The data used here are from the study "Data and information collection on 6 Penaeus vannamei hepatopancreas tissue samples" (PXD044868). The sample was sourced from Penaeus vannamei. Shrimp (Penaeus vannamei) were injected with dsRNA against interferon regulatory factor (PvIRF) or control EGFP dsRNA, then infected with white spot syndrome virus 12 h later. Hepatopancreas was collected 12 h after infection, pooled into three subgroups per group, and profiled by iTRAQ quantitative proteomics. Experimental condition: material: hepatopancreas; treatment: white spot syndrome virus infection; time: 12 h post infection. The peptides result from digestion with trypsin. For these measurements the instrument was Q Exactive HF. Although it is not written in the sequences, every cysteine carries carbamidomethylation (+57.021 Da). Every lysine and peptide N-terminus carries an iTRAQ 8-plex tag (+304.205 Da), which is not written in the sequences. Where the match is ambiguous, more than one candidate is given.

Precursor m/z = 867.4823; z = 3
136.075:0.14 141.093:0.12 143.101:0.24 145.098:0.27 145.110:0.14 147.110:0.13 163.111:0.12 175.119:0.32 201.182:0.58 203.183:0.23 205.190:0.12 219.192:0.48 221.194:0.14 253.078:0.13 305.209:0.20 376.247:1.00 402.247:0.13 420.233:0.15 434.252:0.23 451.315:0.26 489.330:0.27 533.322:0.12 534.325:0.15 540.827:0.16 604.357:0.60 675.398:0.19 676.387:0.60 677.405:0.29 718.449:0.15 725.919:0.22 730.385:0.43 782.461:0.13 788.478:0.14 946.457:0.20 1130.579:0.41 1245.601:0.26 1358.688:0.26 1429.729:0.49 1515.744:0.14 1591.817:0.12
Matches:
* KIDDVGDVLAECPEK, 0.80
Peak assignments: cleaved tag = 305.209, y1+ = 451.315, b4++ = 540.827, b7++ = 676.387, y3+ = 677.405, b8++ = 725.919, b9++ = 782.461